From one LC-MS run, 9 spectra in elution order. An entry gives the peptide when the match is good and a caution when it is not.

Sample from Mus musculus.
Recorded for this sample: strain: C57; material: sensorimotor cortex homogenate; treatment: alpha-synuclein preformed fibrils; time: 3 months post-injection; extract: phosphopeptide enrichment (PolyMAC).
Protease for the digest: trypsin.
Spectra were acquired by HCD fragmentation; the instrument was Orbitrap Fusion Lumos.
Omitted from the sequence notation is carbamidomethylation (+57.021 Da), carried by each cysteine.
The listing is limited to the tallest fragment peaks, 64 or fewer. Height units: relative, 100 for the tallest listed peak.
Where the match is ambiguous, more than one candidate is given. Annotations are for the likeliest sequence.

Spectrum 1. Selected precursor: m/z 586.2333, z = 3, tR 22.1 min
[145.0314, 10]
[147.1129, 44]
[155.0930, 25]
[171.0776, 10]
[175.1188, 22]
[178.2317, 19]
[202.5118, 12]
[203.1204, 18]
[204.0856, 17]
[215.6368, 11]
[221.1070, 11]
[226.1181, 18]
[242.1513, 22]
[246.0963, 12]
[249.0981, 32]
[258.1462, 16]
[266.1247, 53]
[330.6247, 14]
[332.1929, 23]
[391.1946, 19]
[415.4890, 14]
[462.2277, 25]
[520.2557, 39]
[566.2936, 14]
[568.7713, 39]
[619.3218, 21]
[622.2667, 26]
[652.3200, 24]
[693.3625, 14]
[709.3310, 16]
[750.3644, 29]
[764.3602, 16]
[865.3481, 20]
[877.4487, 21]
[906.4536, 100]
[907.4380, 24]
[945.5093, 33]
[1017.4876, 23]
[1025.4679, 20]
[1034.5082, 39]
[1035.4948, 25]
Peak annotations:
- y(1) +R, 175.1188
- y(3) +SE, 391.1946
- y(4) +A, 462.2277
- y(5) +C, 622.2667
- y(8) +GGE, 865.3481
- b(4)++, 266.1247
- a(2), 203.1204
Peptide matches:
#1 MVYHS[Phospho]PPGGECASER [very likely]
#2 MVY[Phospho]HSPPGGECASER [long shot]
Taxon: Mus musculus; Measured neutral mass: 1755.678 Da; Stretches of unproven order: M1-H4, S5-P7, G8-E10, S13-E14

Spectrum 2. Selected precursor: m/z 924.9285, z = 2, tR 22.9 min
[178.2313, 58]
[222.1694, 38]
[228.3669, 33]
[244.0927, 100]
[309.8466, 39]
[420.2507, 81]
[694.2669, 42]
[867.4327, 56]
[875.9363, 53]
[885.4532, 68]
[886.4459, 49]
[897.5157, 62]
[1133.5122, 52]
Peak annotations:
- y(4), 420.2507
- y(8), 897.5157
- b(2) +DQ, 244.0927
- prec-H3PO4++, 875.9363
Peptide matches:
#1 DQTTS[Phospho]TTHINHISSVK [long shot]
#2 DQTTST[Phospho]THINHISSVK [long shot]
#3 DQT[Phospho]TSTTHINHISSVK [long shot]
#4 DQTTSTT[Phospho]HINHISSVK [long shot]
Measured neutral mass: 1847.842 Da

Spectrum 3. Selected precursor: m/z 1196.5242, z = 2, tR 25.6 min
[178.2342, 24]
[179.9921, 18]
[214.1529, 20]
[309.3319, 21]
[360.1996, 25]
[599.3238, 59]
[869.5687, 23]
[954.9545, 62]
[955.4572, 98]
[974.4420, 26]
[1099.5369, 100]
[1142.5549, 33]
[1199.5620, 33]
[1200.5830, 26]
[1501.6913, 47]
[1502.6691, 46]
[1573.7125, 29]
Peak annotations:
- y(4), 360.1996
- y(7) +PAA, 599.3238
- y(11), 974.4420
- y(13) +PA, 1142.5549
- y(14) +G, 1199.5620
- y(18), 1501.6913
- y(23)++, 954.9545
- y(23)++ isotope, 955.4572
Peptide matches:
#1 STAGS[Phospho]PPAAAGSGTGPAGSCAPAAGAGR [toss-up]
#2 S[Phospho]TAGSPPAAAGSGTGPAGSCAPAAGAGR [long shot]
#3 ST[Phospho]AGSPPAAAGSGTGPAGSCAPAAGAGR [long shot]
Taxon: Mus musculus; Measured neutral mass: 2391.034 Da

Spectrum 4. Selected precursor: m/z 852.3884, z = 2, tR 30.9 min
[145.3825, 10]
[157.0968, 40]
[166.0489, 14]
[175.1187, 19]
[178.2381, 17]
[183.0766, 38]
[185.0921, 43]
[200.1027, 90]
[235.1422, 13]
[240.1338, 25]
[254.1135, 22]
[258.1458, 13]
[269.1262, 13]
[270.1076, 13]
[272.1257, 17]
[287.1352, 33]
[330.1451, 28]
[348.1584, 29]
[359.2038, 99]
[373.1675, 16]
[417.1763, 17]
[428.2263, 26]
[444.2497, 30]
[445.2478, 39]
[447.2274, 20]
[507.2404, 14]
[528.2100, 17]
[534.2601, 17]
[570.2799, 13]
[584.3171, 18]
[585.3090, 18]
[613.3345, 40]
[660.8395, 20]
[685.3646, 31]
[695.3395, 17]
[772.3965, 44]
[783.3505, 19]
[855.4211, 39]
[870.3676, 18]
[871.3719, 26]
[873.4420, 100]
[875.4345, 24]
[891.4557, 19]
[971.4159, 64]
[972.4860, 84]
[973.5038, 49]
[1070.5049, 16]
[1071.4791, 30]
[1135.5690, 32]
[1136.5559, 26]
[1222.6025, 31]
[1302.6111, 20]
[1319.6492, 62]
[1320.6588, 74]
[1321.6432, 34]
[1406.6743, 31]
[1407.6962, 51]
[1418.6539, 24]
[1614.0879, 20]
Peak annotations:
- y(1) +R, 175.1187
- y(3) +PS, 359.2038
- y(7), 783.3505
- y(8) +S, 870.3676
- y(9) +T, 971.4159
- b(2) +AQ, 200.1027
- b(3) +S, 287.1352
- y(4)-H3PO4, 428.2263
- y(6)-H3PO4, 584.3171
- y(7)-H3PO4, 685.3646
- y(8)-H3PO4, 772.3965
- y(9)-H3PO4, 873.4420
- y(11)-H3PO4, 1135.5690
- y(12)-H3PO4, 1222.6025
- y(13)-H3PO4, 1319.6492
- y(14)-H3PO4, 1406.6743
- b(2)-NH3, 183.0766
- b(3)-H2O, 269.1262
- b(3)-NH3, 270.1076
- int GV, 157.0968
- int SP, 185.0921
- int TGV-H2O, 240.1338
- int SPS-H2O, 254.1135
- int TGV, 258.1458
- int SPS, 272.1257
- y(13)-H3PO4 isotope, 1320.6588
Peptide matches:
#1 AQSPSYVTSTGVS[Phospho]PSR [near certain]
Taxon: Mus musculus; Measured neutral mass: 1702.762 Da; Stretches of unproven order: A1-Q2, P4-V7, T10-S13, P14-S15

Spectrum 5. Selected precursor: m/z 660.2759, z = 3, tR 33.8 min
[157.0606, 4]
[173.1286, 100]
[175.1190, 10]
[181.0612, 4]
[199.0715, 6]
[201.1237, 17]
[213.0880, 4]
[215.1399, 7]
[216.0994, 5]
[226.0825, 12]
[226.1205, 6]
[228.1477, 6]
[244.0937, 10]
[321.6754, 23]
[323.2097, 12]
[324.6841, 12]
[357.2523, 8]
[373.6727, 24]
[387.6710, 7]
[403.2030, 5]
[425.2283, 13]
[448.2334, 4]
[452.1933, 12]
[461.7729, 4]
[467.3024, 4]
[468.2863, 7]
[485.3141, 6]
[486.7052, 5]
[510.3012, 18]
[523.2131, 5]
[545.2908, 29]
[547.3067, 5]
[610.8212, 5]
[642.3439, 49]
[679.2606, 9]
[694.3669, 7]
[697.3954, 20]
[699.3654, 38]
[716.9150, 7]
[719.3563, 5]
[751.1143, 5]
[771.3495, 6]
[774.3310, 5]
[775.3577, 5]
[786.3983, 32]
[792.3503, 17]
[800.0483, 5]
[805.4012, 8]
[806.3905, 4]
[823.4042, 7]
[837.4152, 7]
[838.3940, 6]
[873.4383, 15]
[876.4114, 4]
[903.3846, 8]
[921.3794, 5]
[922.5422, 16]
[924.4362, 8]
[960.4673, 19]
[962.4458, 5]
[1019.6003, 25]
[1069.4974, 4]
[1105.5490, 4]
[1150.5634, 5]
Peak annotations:
- y(1) +R, 175.1190
- y(3) +CI, 448.2334
- y(4) +P, 545.2908
- y(5) +P, 642.3439
- y(5)++, 321.6754
- y(6) +G, 699.3654
- y(7) +S, 786.3983
- y(8) +S, 873.4383
- y(9) +S, 960.4673
- b(2) +RA, 228.1477
- b(4)-H3PO4, 425.2283
- b(6)-H3PO4, 679.2606
- b(7)-H3PO4, 792.3503
- b(8)-H3PO4, 921.3794
Peptide matches:
#1 RAS[Phospho]QS[Phospho]SLESSSGPPCIR [toss-up]
#2 RAS[Phospho]QSS[Phospho]LESSSGPPCIR [toss-up]
Taxon: Mus musculus; Measured neutral mass: 1977.806 Da

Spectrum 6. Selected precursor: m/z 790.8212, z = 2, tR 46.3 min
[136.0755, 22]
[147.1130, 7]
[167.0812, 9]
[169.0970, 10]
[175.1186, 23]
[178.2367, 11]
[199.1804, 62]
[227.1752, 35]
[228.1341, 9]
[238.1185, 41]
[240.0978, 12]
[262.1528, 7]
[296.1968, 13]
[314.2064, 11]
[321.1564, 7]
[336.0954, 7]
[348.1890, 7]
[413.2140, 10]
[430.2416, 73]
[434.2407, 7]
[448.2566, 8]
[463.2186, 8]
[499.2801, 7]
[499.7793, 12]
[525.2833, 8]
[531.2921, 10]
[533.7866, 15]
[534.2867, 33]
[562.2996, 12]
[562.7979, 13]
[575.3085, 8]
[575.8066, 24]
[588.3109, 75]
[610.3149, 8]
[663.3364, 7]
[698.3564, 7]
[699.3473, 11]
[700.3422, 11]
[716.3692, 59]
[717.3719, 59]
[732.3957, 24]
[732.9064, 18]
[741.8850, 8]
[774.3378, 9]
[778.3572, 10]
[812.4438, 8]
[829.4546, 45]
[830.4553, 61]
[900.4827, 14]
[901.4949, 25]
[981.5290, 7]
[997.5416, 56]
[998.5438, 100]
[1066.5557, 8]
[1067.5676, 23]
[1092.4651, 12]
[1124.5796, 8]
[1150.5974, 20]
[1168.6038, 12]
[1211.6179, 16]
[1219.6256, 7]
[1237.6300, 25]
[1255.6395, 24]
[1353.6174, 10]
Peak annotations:
- y(1) +K, 147.1130
- y(3) +SN, 348.1890
- y(4) +D, 463.2186
- y(6) +SL, 663.3364
- y(7) +D, 778.3572
- b(3) +GGL, 228.1341
- y(10)-H3PO4, 1092.4651
- imm. Y, 136.0755
Peptide matches:
#1 GGLYNS[Phospho]MDSLDSNK [likely]
#2 GGLY[Phospho]NSMDSLDSNK [long shot]
Taxon: Mus musculus; Measured neutral mass: 1579.628 Da

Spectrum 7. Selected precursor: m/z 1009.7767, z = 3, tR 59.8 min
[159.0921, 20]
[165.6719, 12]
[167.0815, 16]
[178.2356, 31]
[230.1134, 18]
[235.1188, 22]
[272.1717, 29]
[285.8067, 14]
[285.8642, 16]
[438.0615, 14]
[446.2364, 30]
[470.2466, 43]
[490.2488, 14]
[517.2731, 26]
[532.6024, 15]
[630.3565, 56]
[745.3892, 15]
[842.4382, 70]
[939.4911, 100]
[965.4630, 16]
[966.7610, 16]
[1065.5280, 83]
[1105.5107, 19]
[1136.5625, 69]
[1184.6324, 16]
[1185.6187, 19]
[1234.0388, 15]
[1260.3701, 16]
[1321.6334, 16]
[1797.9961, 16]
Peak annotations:
- y(2) +PR, 272.1717
- y(4) +SS, 446.2364
- y(5) +A, 517.2731
- y(6) +L, 630.3565
- y(7) +D, 745.3892
- y(8) +P, 842.4382
- y(9) +P, 939.4911
- y(9)++, 470.2466
- b(11), 1105.5107
- y(11)-H3PO4, 1065.5280
- y(12)-H3PO4, 1136.5625
- int TQ, 230.1134
- int PH, 235.1188
- imm. W, 159.0921
Peptide matches:
#1 GSWPHPTGLDGGSGETQEAGS[Phospho]PPDLASSPR [very likely]
Taxon: Mus musculus; Measured neutral mass: 3026.308 Da; Stretches of unproven order: G1-G11, G12-S21, P29-R30

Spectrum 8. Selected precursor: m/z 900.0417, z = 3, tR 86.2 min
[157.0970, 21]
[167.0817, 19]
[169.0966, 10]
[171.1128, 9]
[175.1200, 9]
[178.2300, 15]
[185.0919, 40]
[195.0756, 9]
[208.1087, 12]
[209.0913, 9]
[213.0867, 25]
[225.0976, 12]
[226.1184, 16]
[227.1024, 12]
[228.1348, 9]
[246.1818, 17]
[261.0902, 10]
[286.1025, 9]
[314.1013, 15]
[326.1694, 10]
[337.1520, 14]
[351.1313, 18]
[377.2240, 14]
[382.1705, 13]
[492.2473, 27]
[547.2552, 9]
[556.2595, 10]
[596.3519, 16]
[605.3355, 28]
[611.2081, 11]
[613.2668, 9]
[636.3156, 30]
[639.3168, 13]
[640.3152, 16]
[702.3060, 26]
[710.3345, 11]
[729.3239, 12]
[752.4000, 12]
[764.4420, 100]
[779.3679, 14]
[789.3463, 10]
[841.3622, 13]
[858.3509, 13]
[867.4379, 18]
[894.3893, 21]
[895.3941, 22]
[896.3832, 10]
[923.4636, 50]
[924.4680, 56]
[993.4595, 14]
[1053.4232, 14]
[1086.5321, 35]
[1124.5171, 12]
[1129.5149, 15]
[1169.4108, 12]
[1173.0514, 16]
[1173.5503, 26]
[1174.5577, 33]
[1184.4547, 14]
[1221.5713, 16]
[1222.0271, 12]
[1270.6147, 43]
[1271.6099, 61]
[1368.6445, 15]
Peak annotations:
- y(2) +VK, 246.1818
- y(3) +M, 377.2240
- y(4) +D, 492.2473
- y(5) +F, 639.3168
- y(6) +L, 752.4000
- y(9) +GGG, 923.4636
- y(10) +Y, 1086.5321
- y(11) +S, 1173.5503
- y(12) +P, 1270.6147
- b(7), 702.3060
- b(8) +S, 789.3463
- b(3)-H2O, 314.1013
- b(6)-H2O, 613.2668
- b(9)-H3PO4, 858.3509
- int GGL, 228.1348
- y(9) isotope, 924.4680
- y(11) isotope, 1174.5577
- y(12) isotope, 1271.6099
Peptide matches:
#1 DSENKGASS[Phospho]PDMEPSYGGGLFDMVK [very likely]
Taxon: Mus musculus; Measured neutral mass: 2697.103 Da; Stretches of unproven order: D1-A7, S9-E13, V24-K25

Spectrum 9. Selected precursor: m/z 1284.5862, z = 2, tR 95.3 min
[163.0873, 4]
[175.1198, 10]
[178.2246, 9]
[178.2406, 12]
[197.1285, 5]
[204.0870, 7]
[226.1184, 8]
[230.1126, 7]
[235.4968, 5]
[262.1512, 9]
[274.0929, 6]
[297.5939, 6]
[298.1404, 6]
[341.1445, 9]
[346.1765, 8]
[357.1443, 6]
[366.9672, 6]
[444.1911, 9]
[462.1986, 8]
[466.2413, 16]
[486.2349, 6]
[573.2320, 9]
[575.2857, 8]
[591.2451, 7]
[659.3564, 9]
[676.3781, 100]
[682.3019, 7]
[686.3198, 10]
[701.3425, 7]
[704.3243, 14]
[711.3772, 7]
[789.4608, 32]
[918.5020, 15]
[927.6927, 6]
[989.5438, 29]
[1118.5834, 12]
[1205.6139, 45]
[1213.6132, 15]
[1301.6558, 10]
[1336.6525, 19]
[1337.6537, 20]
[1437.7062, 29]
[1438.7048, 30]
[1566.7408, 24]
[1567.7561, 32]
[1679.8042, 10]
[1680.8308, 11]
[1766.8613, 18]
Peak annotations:
- y(1) +R, 175.1198
- y(2) +S, 262.1512
- y(4) +GF, 466.2413
- y(6) +PL, 676.3781
- y(7) +L, 789.4608
- y(8) +E, 918.5020
- y(9) +A, 989.5438
- y(10) +E, 1118.5834
- y(11) +S, 1205.6139
- y(12) +M, 1336.6525
- y(13) +T, 1437.7062
- y(14) +E, 1566.7408
- y(16) +SL, 1766.8613
- y(6)-NH3, 659.3564
- b(3)-H2O, 346.1765
- b(6)-H3PO4, 575.2857
- b(7)-H3PO4, 704.3243
- y(12) isotope, 1337.6537
- y(13) isotope, 1438.7048
- y(14) isotope, 1567.7561
Peptide matches:
#1 LSYAS[Phospho]AESLETMSEAELPLGFSR [toss-up]
#2 LS[Phospho]YASAESLETMSEAELPLGFSR [toss-up]
Taxon: Mus musculus; Measured neutral mass: 2567.158 Da